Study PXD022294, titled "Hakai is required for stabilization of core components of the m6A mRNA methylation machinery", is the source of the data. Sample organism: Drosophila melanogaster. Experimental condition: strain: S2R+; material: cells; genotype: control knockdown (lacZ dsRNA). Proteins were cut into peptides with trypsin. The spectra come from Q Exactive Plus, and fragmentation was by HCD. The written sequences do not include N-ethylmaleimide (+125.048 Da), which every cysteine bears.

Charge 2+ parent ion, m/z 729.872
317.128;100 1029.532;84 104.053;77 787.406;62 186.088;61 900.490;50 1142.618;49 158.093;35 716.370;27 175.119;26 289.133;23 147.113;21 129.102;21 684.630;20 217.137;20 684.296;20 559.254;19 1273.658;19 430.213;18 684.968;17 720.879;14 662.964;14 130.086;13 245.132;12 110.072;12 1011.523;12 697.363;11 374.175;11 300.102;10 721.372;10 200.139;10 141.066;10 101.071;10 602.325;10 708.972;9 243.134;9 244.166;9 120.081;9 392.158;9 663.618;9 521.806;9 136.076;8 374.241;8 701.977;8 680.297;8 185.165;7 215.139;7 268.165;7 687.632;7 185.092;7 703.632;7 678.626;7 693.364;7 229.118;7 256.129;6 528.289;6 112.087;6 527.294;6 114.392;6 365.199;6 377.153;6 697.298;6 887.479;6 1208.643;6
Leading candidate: NAMIEIANNNNIK
Conf.: 99%
Alternative assignments: none close
Monoisotopic mass: 1457.7297 Da
Intensity explained: 68%
Backbone bonds with an ion: 9 of 12
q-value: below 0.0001
Organism: Drosophila melanogaster
Observed mass: 1457.729 Da
Marked peaks: imm(M) = 104.05, y1-H2O = 129.10, y1-NH3 = 130.09, y1 = 147.11, a2 = 158.09, b2 = 186.09, IE-CO internal = 215.14, MI-CO internal = 217.14, IE internal = 243.13, MI internal = 245.13, a3 = 289.13, b3-NH3 = 300.10, b3 = 317.13, MIE internal = 374.18, y3 = 374.24, b4 = 430.21, b5 = 559.25, y5 = 602.33, y6 = 716.37, y7 = 787.41, y8 = 900.49, y9-H2O = 1011.52, y9 = 1029.53, y10 = 1142.62, y11 = 1273.66